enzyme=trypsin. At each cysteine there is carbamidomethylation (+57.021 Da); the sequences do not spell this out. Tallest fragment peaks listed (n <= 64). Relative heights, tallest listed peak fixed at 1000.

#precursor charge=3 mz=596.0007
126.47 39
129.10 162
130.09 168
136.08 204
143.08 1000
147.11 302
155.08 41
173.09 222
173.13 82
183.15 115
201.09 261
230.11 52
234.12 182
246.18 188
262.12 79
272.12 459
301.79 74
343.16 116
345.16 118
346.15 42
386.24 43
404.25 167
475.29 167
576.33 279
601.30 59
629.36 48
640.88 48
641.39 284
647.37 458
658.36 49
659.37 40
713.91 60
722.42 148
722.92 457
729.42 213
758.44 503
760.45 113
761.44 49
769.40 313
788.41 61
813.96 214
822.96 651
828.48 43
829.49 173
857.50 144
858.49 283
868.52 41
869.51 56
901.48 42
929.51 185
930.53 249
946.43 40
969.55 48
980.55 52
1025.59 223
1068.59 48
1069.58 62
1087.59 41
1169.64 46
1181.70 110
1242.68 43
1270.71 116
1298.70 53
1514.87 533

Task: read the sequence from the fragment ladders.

The precursor at m/z 596.0007, charge 3+, has a neutral mass of 1784.980 Da.

Starting from water plus a proton (19.018), the y series reads from the C-terminus:
y1 147.11: +128.09 = K
y2 246.18: +99.07 = V
y4 404.25: +158.07 = possibly A + S, or G + T (order not shown)
y5 475.29: +71.04 = A
y6 576.33: +101.04 = T
y7 647.37: +71.04 = A
y8 760.45: +113.08 = L/I
y9 857.50: +97.05 = P
y11 1025.59: +168.09 = possibly A + P (order not shown)
y12 1181.70: +156.11 = R
y? 1514.87: +333.17 = residues not identified by this step
Difference between MH+ and the last y ion: 271.12 = possibly D + R (order not shown)

Here is the b series, read from the N-terminus and starting from a proton (1.007):
b2 143.08: +142.07 = a mass that would fit A + A
b3 272.12: +129.04 = E
b4 343.16: +71.04 = A

Given the precursor mass, the b ion at 343.16 and the y ion at 1181.70 break bonds that are 262.13 apart: possibly V + Y (order not shown)

Sequence with mass gaps: <gap 142.07>EA<gap 262.13>R<gap 168.09>PLATA<gap 158.07>VK. Each L may be isoleucine.

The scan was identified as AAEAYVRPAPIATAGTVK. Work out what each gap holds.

AA weighs 142.074, for the gap of 142.07.
YV weighs 262.132, for the gap of 262.13.
PA weighs 168.090, for the gap of 168.09.
GT weighs 158.069, for the gap of 158.07.
Whole peptide: calculated 1784.978 Da, measured 1784.980.

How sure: very strong, 99%
Explained peaks: y1-H2O = 129.10; y1-NH3 = 130.09; imm(Y) = 136.08; b2 = 143.08; y1 = 147.11; internal AT-H2O = 155.08; internal AT = 173.09; internal AE = 201.09; internal TAG = 230.11; y2 = 246.18; b3 = 272.12; b4 = 343.16; y4-H2O = 386.24; y4 = 404.25; y5 = 475.29; y6 = 576.33; y7-H2O = 629.36; y13++ = 640.88; y7 = 647.37; y14-NH3++ = 713.91; y14++ = 722.42; y8 = 760.45; y16-NH3++ = 813.96; y9 = 857.50; y11 = 1025.59; y12 = 1181.70; y15 = 1514.87